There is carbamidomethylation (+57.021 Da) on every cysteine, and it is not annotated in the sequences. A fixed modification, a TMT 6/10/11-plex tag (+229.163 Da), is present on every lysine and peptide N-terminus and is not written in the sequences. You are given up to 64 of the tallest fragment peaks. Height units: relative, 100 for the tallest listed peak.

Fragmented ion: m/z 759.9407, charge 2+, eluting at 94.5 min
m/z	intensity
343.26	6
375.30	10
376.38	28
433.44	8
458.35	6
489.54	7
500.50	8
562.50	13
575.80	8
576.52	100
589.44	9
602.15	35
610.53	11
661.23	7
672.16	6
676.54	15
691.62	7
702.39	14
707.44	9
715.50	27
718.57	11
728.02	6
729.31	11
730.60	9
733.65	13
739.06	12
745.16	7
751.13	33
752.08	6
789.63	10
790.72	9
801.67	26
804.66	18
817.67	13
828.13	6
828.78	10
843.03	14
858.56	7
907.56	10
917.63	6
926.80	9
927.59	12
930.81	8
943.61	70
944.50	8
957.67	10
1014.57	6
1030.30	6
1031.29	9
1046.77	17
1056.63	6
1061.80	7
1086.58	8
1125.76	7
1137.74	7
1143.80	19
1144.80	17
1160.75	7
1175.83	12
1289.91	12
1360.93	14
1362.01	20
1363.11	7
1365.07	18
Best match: GWELQSRGK
Confidence: secure
Competing matches: none found
Chemical formula: C62[13C]8H113N17[15N]2O18 | Calculated monoisotopic mass: 1517.8720 Da | Precursor error: -3.4 ppm | From protein: Ubiquitin carboxyl-terminal hydrolase 42 (Usp42, B2RQC2) | Protein positions: 1110-1118 | Organism: Mus musculus | Precursor neutral mass: 1517.867 Da
Peak assignments: y1 (376.38), y2 (433.44), y3 (589.44), b3 (602.15), y4 (676.54), b4 (715.50), precursor-18^2 (751.13), y5 (804.66), y6 (917.63), b6 (930.81), y7 (1046.77), b7 (1086.58), b8-18 (1125.76), b8 (1143.80)

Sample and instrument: The origin of the sample is Mus musculus. Digestion was done with trypsin. Fragmentation by CID; spectra measured on Orbitrap Fusion. Fragment m/z values are accurate only to about 0.5.